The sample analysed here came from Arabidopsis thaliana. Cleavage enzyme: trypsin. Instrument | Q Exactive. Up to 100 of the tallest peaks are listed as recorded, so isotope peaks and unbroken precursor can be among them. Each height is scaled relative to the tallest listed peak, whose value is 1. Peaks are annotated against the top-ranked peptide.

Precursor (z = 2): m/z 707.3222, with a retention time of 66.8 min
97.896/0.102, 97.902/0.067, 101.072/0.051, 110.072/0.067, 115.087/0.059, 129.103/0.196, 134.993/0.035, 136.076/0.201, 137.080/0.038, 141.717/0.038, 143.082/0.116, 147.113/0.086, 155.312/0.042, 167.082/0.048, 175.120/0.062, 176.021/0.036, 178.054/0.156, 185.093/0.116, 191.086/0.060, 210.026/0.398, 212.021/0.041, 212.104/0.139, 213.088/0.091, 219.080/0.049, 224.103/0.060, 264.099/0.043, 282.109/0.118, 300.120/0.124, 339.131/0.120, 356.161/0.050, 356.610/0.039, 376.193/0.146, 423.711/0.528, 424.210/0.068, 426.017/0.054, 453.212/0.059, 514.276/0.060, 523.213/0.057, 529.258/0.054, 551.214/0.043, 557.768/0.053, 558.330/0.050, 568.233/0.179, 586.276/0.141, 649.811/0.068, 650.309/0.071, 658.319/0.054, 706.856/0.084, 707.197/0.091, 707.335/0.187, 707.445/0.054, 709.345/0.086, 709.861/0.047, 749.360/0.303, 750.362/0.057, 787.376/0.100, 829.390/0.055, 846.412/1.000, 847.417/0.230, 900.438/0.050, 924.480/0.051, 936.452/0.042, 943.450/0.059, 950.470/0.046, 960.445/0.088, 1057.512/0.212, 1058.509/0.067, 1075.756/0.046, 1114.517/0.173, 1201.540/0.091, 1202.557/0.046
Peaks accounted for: y8 at 846.41; y8^2+ at 423.71; y7 at 749.36; y8 13C at 847.42; y10 at 1057.51; b6 at 568.23; y11 at 1114.52; y4 at 376.19; internal-PN at 212.10; b3 at 300.12; b4-H2O at 339.13; b3-H2O at 282.11; a2 at 185.09; b2 at 213.09; y9 at 960.45; y13^2+ 13C at 650.31; y8^2+ 13C at 424.21; y13^2+ at 649.81; y10 13C at 1058.51; y1 at 175.12; internal-PSGPN at 453.21; y7 13C at 750.36; y8-NH3 at 829.39; y10^2+ at 529.26; y11^2+ at 557.77; b6-NH3 at 551.21
ID: DPSGPNPPFEGSGR
ID confidence: 0.99
Other possibilities: none found
Chemical formula: C60H88N18O22 | Monoisotopic mass: 1412.6321 Da | Matched intensity: 54% | Bond coverage: 9 of 13 | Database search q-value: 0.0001 | Residues the ladder does not order: P8-E10, G11-G13